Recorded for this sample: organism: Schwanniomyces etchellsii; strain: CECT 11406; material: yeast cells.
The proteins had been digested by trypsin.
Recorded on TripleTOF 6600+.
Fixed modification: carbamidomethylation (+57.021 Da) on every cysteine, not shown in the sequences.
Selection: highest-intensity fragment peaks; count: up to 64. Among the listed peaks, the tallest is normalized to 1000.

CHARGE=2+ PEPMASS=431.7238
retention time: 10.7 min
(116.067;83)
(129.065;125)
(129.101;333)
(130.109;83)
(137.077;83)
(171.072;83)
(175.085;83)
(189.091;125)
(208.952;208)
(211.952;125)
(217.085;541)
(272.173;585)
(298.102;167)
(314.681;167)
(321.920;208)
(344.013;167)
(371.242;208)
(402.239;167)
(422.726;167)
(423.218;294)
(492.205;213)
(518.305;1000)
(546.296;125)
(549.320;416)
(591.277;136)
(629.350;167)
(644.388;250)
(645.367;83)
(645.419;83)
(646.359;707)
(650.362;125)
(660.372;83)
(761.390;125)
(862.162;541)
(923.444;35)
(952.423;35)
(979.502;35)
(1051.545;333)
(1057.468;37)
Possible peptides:
* TDQFVPR - firm, 99%
PTMs: none
Molecular formula: C38H59N11O12
Error: -1.6 ppm
Peak identities: 217.085 = b2+ | 272.173 = y2+ | 371.242 = y3+ | 422.726 = p-H2O++ | 423.218 = p-NH3++ | 492.205 = b4+ | 518.305 = y4+ | 591.277 = b5+ | 629.350 = y5-NH3+ | 646.359 = y5+ | 761.390 = y6+